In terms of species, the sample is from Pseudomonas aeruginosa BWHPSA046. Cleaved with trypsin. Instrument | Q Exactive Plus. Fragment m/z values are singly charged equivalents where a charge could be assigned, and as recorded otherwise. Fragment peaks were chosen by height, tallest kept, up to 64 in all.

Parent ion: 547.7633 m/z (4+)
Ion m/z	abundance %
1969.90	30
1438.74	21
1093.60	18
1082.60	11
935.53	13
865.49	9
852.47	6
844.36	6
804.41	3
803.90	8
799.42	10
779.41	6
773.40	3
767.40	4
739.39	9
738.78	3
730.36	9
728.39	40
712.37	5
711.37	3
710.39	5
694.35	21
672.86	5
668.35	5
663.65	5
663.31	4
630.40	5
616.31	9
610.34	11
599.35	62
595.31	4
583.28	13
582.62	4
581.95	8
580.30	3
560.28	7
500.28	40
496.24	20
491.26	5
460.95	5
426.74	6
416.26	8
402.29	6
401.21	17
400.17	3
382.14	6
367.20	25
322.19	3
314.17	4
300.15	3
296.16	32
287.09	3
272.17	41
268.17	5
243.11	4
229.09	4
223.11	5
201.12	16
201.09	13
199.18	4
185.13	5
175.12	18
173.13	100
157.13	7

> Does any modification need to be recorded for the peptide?
Yes. To report: carbamidomethylation on H14.

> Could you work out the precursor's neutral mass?
(m/z − 1.00728) × 4 = 2187.024 Da.

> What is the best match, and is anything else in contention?
SLEDHFDISYELEH(+57.02)QIR
Confidence in the match: 0.90

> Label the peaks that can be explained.
175.12 is y1 | 416.26 is y3 | 610.34 is y4 | 739.39 is y5 | 852.47 is y6 | 426.74 is y6++ | 491.26 is y7++ | 616.31 is y9++ | 672.86 is y10++ | 730.36 is y11++ | 803.90 is y12++ | 581.95 is y13+++ | 663.31 is y15+++ | 201.12 is b2 | 844.36 is b7 | 1969.90 is y15-H2O | 173.13 is a2 | 382.14 is int(EDH) | 663.65 is y15+++ iso1

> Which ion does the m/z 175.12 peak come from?
mz=175.12; ion=y1; description=the last residue (R), charge 1+

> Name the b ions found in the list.
b2 and b7.

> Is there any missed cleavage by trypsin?
No missed sites.

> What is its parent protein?
UTP--glucose-1-phosphate uridylyltransferase (galU, Q9I291), residues 61 to 77.